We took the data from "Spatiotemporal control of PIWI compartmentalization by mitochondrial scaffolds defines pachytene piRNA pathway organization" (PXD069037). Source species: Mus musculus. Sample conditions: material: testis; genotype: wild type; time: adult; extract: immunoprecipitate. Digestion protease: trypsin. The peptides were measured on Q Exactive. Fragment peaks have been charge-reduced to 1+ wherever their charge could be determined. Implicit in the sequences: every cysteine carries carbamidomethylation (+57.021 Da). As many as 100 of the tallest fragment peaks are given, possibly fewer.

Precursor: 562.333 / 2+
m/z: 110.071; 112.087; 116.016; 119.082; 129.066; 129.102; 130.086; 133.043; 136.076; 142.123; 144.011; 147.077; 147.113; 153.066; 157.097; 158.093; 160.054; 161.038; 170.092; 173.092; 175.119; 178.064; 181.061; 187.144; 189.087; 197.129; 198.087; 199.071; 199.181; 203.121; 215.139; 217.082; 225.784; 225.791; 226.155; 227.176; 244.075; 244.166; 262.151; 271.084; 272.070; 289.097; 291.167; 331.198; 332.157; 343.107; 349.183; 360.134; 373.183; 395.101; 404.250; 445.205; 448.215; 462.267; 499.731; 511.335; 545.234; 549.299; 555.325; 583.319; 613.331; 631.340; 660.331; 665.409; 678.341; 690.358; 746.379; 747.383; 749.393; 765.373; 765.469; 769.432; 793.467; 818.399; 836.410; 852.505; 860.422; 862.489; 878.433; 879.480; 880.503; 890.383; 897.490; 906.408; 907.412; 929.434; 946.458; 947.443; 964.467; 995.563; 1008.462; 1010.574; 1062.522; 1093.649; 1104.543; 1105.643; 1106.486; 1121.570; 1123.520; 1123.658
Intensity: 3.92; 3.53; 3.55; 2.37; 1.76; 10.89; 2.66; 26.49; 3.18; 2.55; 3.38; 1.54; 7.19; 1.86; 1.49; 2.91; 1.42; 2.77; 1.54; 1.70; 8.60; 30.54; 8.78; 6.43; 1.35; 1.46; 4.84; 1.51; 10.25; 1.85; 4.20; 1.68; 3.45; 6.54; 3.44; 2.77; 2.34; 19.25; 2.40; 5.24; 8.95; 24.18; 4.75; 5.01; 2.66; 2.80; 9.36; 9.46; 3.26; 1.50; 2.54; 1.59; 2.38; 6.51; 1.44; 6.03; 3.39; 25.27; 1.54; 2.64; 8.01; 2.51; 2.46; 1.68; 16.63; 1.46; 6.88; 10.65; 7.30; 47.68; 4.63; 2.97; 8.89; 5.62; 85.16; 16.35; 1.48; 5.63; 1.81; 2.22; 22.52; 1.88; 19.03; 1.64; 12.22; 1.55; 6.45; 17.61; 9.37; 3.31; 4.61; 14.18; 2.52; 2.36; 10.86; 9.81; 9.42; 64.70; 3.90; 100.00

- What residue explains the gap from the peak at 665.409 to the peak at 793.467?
  Gap of 128.058 observed, consistent with residue mass 128.059 for glutamine (Q).

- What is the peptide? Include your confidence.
  * LLQRPGQSPK (confidence 99%)

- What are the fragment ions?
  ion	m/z
y1+	147.113
y2+	244.166
y3+	331.198
y6+	613.331
y7+	769.432
y8+	897.490
y9+	1010.574
b2+	227.176
b4+	511.335
b6+	665.409
b7+	793.467
b8+	880.503
y1-H2O+	129.102
y1-NH3+	130.086
y2-H2O+	226.155
y8-H2O+	879.480
b8-H2O+	862.489
a2+	199.181
a7+	765.469
a8+	852.505
p+	1123.658
Imm-R-NH3	112.087

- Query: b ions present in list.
  b2, b4, b6, b7 and b8.

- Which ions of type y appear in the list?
  y1, y2, y3, y6, y7, y8 and y9.

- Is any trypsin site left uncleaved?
  None were missed.

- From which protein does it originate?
  Igk protein (Igk, Q58EU8), residues 61 to 70; it is shared, with other genes numbering 5.